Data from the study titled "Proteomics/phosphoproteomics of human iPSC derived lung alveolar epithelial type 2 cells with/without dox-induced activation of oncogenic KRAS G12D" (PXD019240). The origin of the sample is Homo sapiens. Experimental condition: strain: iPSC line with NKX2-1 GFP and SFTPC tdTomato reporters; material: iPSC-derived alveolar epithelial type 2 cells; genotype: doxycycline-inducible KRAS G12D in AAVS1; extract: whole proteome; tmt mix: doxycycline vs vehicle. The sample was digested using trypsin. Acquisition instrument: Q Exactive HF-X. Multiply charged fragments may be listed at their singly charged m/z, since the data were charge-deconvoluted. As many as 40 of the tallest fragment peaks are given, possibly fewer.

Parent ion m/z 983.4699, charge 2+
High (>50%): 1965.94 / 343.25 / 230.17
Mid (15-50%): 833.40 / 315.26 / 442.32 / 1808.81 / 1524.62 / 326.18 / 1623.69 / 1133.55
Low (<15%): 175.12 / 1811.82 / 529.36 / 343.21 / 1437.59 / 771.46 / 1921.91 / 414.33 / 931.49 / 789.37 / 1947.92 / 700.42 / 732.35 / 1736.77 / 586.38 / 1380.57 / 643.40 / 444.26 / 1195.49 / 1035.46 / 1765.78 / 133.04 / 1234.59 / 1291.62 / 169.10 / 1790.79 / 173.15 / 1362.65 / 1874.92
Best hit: (+229.16)-LVSGGGAC(+57.02)SDTGAC(+57.02)TPAR
Confidence: 0.99
Molecular formula: C75[13C]4H133N24[15N]O29S2
Precursor mass error: +0.3 ppm
Bond coverage: 15 of 17
From protein: Protein Hook homolog 1 (HOOK1, Q9UJC3)
Taxon: Homo sapiens
Interpreted peaks: 133.04 -> C(cam) immonium | 169.10 -> int(PA) | 175.12 -> y1 | 230.17 -> cleaved tag | 315.26 -> a1 | 326.18 -> y3-NH3 | 343.21 -> y3 | 343.25 -> b1 | 414.33 -> a2 | 442.32 -> b2 | 444.26 -> y4 | 529.36 -> b3 | 586.38 -> b4 | 643.40 -> b5 | 700.42 -> b6 | 732.35 -> y7 | 771.46 -> b7 | 833.40 -> y8 | 931.49 -> b8 | 1035.46 -> y10 | 1133.55 -> b10 | 1195.49 -> y11 | 1234.59 -> b11 | 1291.62 -> b12 | 1362.65 -> b13 | 1380.57 -> y14 | 1437.59 -> y15 | 1524.62 -> y16 | 1623.69 -> y17 | 1965.94 -> parent